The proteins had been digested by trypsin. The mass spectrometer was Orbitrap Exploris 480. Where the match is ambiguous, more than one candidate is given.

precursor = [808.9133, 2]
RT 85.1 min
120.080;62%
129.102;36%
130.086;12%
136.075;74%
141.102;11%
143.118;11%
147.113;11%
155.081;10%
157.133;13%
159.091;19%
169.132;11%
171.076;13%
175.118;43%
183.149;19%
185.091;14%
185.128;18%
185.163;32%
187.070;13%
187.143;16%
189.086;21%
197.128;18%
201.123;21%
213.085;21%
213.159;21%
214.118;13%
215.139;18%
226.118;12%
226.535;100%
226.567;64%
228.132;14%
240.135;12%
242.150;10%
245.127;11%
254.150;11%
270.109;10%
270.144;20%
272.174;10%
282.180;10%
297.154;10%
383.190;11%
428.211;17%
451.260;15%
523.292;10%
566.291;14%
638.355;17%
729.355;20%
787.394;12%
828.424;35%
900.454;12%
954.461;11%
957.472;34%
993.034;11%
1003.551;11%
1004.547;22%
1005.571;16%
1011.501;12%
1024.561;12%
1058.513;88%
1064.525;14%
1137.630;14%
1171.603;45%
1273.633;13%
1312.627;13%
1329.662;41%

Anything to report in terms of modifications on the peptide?
No.

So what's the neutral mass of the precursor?
First m/z − 1.00728, then × 2: 1615.812 Da.

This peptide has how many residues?
The peptide is 14 residues long.

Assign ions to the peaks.
175.118 (y1 +R), 451.260 (y3 +YL), 566.291 (y4 +D), 729.355 (y5 +Y), 828.424 (y6 +V), 957.472 (y7 +E), 1058.513 (y8 +T), 1171.603 (y9 +I), 1329.662 (y11 +GT), 189.086 (b2 +ST), 1312.627 (y11-NH3), 171.076 (b2-H2O), 270.144 (b3-H2O), 428.211 (b5-H2O), 136.075 (Y immonium)

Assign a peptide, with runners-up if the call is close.
STVGTITEVYDYLR (prob. 99%)